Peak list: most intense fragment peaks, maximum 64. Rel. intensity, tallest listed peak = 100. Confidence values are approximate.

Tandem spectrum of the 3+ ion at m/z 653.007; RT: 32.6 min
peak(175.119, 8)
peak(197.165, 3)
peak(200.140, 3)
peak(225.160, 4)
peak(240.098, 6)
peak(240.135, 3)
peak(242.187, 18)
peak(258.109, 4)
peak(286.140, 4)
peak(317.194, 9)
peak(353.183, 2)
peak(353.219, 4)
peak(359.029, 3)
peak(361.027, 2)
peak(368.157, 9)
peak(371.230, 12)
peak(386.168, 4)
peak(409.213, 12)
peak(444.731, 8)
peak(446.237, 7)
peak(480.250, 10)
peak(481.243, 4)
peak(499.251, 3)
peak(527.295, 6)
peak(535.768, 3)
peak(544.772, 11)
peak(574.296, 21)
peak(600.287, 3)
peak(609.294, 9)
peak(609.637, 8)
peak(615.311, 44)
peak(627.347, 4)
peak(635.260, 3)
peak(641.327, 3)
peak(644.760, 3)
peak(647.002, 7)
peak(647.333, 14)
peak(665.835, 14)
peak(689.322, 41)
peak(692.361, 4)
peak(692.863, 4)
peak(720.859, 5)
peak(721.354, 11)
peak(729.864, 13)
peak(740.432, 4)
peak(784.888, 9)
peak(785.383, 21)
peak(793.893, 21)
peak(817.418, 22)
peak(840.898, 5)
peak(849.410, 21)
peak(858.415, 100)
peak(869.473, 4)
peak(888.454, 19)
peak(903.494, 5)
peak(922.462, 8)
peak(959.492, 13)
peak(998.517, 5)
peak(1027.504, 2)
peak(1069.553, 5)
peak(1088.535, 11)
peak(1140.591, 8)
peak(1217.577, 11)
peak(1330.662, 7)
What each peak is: y1 +R (175.119), y3 +AA (317.194), y4 +E (446.237), y5 +Q (574.296), y6 +D (689.322), y7 +K (817.418), y7^2 (409.213), y8 +A (888.454), y8^2 (444.731), y9 +A (959.492), y9^2 (480.250), y10 +E (1088.535), y10^2 (544.772), y11 +E (1217.577), y11^2 (609.294), y12 +L (1330.662), y12^2 (665.835), y13^2 +Q (729.864), y14^2 +Q (793.893), y15^2 +E (858.415), y16^2 +K (922.462), y16^3 (615.311), b2 +LK (242.187), b3 +E (371.230), b5 +QQ (627.347), b6 +L (740.432), b7 +E (869.473), b8 +E (998.517), b9 +A (1069.553), b10 +A (1140.591), b12^2 +KD (692.361), y10-H2O^2 (535.768), y11-H2O^2 (600.287), y13-H2O^2 (720.859), y13-NH3^2 (721.354), y14-H2O^2 (784.888), y14-NH3^2 (785.383), y15-H2O^2 (849.410), b2-NH3 (225.160), b3-H2O (353.219), parent-H2O^3 (647.002), parent-NH3^3 (647.333), internal-AK (200.140), internal-EQ-H2O (240.098), internal-EQ (258.109), internal-EQQ-H2O (368.157), internal-EQQ (386.168), internal-EQQL (499.251), b12^2 iso1 (692.863)
Best match: LKEQQLEEAAKDQEAAR [0.99]
Modifications: none | Chemical formula: C81H137N25O31 | Bond coverage: 15 of 16 | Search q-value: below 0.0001

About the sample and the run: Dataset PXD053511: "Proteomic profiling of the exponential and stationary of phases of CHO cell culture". Sample origin: Cricetulus griseus. Recorded for this sample: strain: CHO-K1GS (non-antibody producing); material: cell pellet; medium: CD FortiCHO with 4 mM L-glutamine; treatment: cycloheximide before harvest; dose: 100 µg/ml for 5 min; time: 96 h (exponential phase). Proteolysis: trypsin. Setup: Orbitrap Eclipse, HCD.